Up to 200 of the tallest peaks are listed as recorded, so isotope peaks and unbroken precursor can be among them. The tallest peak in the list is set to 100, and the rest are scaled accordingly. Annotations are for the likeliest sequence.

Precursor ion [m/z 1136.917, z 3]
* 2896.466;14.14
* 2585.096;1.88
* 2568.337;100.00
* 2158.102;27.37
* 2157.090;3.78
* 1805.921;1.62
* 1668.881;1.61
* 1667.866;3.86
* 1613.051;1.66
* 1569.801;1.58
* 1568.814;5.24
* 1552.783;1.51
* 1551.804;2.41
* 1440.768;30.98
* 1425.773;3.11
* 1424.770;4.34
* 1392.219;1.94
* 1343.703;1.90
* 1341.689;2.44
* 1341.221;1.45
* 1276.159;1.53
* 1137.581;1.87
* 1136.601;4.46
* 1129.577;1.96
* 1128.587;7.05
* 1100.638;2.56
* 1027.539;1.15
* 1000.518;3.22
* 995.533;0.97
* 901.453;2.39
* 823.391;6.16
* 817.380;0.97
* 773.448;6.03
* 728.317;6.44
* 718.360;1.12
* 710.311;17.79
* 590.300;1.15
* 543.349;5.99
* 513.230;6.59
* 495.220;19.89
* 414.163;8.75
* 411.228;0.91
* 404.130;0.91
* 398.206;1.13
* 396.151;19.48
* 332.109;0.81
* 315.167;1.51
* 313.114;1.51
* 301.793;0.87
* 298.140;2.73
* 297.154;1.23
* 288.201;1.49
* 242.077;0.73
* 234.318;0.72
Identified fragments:
  288.201 y2
  773.448 y7
  1100.638 y10
  1343.703 y13
  1440.768 y14
  1568.814 y15
  1667.866 y16
  995.533 y19^2
  2158.102 y21
  2568.337 y25
  1341.221 y26^2
  2896.466 y28
  242.077 b3
  313.114 b4
  414.163 b5
  513.230 b6
  728.317 b8
  1551.804 y15-NH3
  1276.159 y25-NH3^2
  396.151 b5-H2O
  495.220 b6-H2O
  710.311 b8-H2O
  823.391 b9-H2O
  1552.783 b32-NH3^2
  297.154 internal-TVN-H2O
  298.140 internal-PAE
  315.167 internal-TVN
  590.300 internal-PAGQHV
  1668.881 y16+i
Match: SN(-nh3)GATVNTLPAELPAGQHVQPGADLVDTALAELR [35%]

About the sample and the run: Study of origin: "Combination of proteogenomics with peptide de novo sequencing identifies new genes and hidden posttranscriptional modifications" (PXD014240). Sample from Sordaria macrospora. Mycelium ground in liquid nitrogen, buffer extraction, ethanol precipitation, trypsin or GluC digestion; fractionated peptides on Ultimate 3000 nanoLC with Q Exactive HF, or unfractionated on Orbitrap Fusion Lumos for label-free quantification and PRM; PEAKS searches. Sample conditions: strain: R19027 (wild type); genotype: wild type; genome: PRJNA391581; material: mycelium; time: 7 days; medium: BMM liquid medium; method: trypsin digestion, pH 8. Digest: trypsin.